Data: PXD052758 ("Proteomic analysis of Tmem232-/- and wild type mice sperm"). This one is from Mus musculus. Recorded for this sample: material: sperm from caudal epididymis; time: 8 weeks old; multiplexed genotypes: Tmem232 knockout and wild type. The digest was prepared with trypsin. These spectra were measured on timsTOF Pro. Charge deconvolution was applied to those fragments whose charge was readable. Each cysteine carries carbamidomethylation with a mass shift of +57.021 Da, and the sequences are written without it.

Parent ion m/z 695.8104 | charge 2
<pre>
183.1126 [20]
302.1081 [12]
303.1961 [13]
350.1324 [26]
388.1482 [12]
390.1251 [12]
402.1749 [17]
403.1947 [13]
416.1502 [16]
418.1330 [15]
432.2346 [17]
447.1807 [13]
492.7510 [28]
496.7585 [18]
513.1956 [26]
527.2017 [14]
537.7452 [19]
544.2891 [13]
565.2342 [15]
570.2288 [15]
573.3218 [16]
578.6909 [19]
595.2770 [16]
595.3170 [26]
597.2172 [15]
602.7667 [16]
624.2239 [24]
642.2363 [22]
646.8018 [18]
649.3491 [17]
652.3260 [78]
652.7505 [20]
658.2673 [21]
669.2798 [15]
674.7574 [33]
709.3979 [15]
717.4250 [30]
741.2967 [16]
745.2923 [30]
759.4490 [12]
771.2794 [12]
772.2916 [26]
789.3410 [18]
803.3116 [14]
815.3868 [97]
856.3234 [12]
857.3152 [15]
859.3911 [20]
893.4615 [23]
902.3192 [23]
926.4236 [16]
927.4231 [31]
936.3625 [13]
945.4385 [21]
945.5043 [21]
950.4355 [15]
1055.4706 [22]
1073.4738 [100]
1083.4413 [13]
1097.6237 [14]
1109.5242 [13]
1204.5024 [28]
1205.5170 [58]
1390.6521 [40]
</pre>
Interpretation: SVMEEYGYEVGK
Estimated confidence: highly likely, 90%
Formula: C61H91N13O22S
Theoretical neutral mass: 1389.6122 Da
Share of listed intensity explained: 35%
Residues the ladder does not order: S1-V2, V10-K12
Peak assignments: y3 303.1961, y4 432.2346, y5 595.3170, y6 652.3260, y7 815.3868, y9 1073.4738, y10 1204.5024, y10^2+ 602.7667, b4 447.1807, y8-H2O 926.4236, y8-NH3 927.4231, y9-H2O 1055.4706, int(EYG) 350.1324, int(EYGY) 513.1956